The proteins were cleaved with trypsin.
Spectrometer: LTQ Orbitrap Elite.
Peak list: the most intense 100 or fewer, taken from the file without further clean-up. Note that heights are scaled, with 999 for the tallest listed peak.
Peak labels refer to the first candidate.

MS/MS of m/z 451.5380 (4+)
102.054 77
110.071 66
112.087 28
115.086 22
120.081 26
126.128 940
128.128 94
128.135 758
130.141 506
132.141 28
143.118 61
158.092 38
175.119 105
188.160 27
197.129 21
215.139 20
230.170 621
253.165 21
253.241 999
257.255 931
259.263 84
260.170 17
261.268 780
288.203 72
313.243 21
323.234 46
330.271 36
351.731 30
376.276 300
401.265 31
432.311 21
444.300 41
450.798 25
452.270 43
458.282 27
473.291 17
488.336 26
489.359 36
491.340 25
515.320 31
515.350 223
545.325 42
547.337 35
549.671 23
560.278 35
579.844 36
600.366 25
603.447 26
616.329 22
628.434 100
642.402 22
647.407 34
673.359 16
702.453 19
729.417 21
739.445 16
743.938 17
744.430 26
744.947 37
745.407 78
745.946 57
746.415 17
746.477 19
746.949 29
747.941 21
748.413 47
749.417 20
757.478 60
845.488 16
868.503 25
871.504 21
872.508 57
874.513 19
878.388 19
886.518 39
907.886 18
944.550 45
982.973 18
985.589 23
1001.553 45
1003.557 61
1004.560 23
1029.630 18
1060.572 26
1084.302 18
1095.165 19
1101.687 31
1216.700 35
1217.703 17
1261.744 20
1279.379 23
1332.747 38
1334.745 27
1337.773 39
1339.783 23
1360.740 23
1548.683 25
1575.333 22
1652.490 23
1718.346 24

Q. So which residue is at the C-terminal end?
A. Lysine, symbol K.

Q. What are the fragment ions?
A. 376.276 y1 +K(tmt) | 323.234 y3++ +IR | 1101.687 y7 | 1216.700 y8 +D | 702.453 b2 +(tmt)-K(tmt)D | 351.731 b2++ | 401.265 b3++ +V | 1029.630 b5 +VE | 515.320 b5++ | 579.844 b6++ +E | 515.350 y2-NH3 | 628.434 y3-NH3 | 757.478 y4-NH3 | 886.518 y5-NH3 | 985.589 y6-NH3 | 102.054 Imm-E | 112.087 Imm-R-NH3 | 230.170 tag ion | 126.128 reporter | 128.128 reporter | 128.135 reporter | 130.141 reporter | 1217.703 y8 13C

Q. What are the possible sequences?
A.
- (tmt)-K(tmt)DVVEEIRK(tmt) | 99%

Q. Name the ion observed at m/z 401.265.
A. Ion b3++ is the peak at m/z 401.265: the first 3 residues (KDV), charge 2+.

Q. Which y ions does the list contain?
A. y1, y3, y7 and y8.

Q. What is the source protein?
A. Calmodulin (MGAL_10B047774, A0A8B6HRY0), residues 112 to 120.

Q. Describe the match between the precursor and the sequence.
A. Calculated m/z: 451.5381; error: -0.3 ppm.